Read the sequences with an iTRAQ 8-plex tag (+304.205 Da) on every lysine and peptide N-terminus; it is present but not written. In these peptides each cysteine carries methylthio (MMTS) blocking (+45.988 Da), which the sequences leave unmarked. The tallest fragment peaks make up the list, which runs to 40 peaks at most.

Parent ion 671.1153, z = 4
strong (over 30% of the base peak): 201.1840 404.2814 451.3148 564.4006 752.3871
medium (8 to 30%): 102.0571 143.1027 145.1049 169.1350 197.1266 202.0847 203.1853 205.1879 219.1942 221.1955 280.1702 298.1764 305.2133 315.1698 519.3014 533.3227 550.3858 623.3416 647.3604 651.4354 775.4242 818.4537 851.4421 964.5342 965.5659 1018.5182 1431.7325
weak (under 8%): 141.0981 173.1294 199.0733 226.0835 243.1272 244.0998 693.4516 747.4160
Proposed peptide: VENQENVSNLVIEDTELK (0.99)
Modified residues: only the fixed ones | Elemental formula: C101[13C]14H193N29[15N]2O41 | Calculated mass: 2680.4381 Da | Bonds covered: 9 of 17 | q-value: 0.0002 | From protein: Adenylyl cyclase-associated protein 1 (CAP1, Q01518) | Protein positions: 331-348 | Protein's organism: Homo sapiens
Ions assigned: 305.21 [tag ion]; 404.28 [b1]; 451.31 [y1]; 533.32 [b2]; 564.40 [y2]; 647.36 [b3]; 693.45 [y3]; 775.42 [b4]; 1018.52 [b6]; 1431.73 [b10]

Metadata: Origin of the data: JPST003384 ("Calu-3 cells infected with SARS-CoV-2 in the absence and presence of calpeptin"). The sample was obtained from Homo sapiens. Recorded for this sample: strain: Calu-3; material: cells. Digested with trypsin. Note that the instrument was TripleTOF 5600.